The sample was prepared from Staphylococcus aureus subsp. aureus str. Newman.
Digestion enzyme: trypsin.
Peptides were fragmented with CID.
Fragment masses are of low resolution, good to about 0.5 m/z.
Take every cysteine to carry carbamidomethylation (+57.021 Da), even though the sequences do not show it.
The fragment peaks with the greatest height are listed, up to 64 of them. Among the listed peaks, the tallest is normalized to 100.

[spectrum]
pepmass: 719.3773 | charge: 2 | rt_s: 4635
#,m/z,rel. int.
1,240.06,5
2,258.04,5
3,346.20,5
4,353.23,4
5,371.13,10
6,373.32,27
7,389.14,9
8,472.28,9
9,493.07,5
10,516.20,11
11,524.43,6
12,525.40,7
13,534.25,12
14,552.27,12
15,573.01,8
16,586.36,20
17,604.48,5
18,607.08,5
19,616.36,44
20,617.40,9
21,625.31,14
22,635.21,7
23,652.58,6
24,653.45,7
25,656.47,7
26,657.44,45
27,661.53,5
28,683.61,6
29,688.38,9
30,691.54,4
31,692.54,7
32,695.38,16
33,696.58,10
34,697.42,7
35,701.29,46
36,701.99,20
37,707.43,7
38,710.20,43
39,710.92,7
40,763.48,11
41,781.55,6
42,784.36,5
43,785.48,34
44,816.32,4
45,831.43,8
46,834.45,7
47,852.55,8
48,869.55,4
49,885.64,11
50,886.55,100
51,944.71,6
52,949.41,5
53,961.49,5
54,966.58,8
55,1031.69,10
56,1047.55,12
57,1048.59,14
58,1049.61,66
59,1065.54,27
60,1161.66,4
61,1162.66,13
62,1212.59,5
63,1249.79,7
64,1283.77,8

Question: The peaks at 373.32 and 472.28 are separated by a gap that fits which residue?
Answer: The gap is 98.96, which matches valine (V), residue mass 99.07.

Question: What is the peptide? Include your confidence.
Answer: STSLYTQANVFAK[Label:13C(6)15N(2)] (confidence 99%)

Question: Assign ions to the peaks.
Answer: 886.55 -> y8; 1049.61 -> y9; 657.44 -> y6; 616.36 -> y11-H2O++; 710.20 -> parent-H2O++; 785.48 -> y7; 373.32 -> y3; 1065.54 -> b10; 586.36 -> y5; 1048.59 -> b10-NH3; 625.31 -> a6 or y11++; 1162.66 -> y10; 534.25 -> b5-H2O; 552.27 -> b5; 1047.55 -> b10-H2O; 763.48 -> b7-H2O; 371.13 -> b4-H2O; 389.14 -> b4; 472.28 -> y4; 573.01 -> y10-H2O++; 966.58 -> b9; 852.55 -> b8; 1283.77 -> b12; 525.40 -> y9++; 1249.79 -> y11; 653.45 -> b6; 834.45 -> b8-H2O; 781.55 -> b7; 524.43 -> a5; 1212.59 -> b11; 949.41 -> b9-NH3; 258.04 -> b3-H2O; 869.55 -> y8-NH3

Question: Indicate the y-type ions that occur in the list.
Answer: y3, y4, y5, y6, y7, y8, y9, y10 and y11.

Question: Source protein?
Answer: Protein translocase subunit SecA 1 (secA1, A6QF62), residues 236 to 248.

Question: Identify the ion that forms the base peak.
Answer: m/z 886.55 is labelled y8, which refers to the last 8 residues (TQANVFAK), charge 1+.